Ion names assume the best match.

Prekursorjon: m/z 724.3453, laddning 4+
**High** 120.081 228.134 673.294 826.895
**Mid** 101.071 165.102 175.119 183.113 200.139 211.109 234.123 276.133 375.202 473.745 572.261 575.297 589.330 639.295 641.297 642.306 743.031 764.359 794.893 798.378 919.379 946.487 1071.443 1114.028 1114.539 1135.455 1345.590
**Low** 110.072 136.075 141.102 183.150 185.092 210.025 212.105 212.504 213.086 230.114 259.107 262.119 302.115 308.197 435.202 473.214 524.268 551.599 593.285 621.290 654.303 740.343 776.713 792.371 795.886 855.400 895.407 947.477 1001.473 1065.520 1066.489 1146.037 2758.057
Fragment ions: 175.119 y1 +R; 435.202 y3 +ME; 572.261 y4 +H; 919.379 y7 +M[+15.9949]AE; 1135.455 y9 +TD; 1345.590 y11 +PI; 673.294 y11²⁺; 826.895 y14²⁺ +PPI; 551.599 y14³⁺; 1146.037 y20²⁺; 764.359 y20³⁺; 228.134 b2 +IN; 375.202 b3 +F; 641.297 y11-CH4SO²⁺; 794.893 y14-CH4SO²⁺; 211.109 b2-NH3; 1001.473 b9-NH3; 200.139 a2; 212.105 internal QT-H2O; 230.114 internal QT; 234.123 internal NF-CO; 262.119 internal NF; 276.133 internal FQ; 302.115 internal PGM[+15.9949]; 308.197 internal PPI; 639.295 internal PGM[+15.9949]LSH; 101.071 imm. Q; 110.072 imm. H; 120.081 imm. F
Suggested sequence: INFQTPGM[+15.9949]LSHPPIPITDM[+15.9949]AEHMER, probability 90%
Modified residues: oxidation on M8 and oxidation on M19
Calculated monoisotopic mass: 2893.3561 Da
Error: -1.4 ppm
Explained intensity: 61%
Bond coverage: 10 of 24

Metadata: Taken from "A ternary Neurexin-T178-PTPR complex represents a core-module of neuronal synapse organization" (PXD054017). Organisms in this study: Mus musculus and Rattus norvegicus. Proteins were cut into peptides with trypsin.